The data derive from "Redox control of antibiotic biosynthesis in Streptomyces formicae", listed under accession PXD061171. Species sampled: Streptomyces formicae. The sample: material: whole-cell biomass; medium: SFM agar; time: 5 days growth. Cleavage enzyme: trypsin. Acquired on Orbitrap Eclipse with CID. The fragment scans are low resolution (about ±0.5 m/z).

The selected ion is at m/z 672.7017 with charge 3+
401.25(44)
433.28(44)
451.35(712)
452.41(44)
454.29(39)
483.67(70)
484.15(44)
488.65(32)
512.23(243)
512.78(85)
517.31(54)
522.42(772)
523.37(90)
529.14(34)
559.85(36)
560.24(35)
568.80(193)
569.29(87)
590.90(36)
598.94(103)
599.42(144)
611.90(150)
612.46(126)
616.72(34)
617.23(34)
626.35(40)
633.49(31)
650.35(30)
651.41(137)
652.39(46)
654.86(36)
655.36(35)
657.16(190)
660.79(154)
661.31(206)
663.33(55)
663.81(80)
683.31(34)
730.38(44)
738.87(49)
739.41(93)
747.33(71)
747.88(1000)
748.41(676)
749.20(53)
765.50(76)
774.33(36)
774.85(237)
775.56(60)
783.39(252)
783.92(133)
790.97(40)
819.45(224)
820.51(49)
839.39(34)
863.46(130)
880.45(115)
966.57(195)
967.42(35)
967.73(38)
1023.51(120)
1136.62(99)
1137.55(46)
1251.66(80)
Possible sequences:
#1 (+304.21)-QDLSAFGLDNEAK(+304.21) (0.99)
PTMs: a TMTpro tag on the N-terminus and a TMTpro tag on K13 | Formula: C76[13C]14H144N18[15N]4O29 | Share of listed intensity explained: 73% | Bonds covered: 10 of 12 | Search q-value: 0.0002 | Protein match: Uricase (KY5_6544, A0A291QJ10) | Protein positions: 263-275 | Order not shown by the fragments: Q1-L3
Annotation: 451.35 y1, 452.41 y1 iso1, 512.23 b7++, 522.42 y2, 523.37 y2 iso1, 559.85 b8-H2O++, 568.80 b8++, 599.42 y8++, 651.41 y3, 652.39 y3 iso1, 661.31 b3, 683.31 b10++, 730.38 b4-H2O, 738.87 b11-H2O++, 747.88 b11++, 748.41 b4, 765.50 y4, 774.85 b12-H2O++ or b12-NH3++, 783.39 b12++ or y12-H2O++, 819.45 b5, 820.51 b5 iso1, 863.46 y5-NH3, 880.45 y5, 966.57 b6, 967.42 b6 iso1, 1023.51 b7, 1136.62 b8, 1137.55 b8 iso1, 1251.66 b9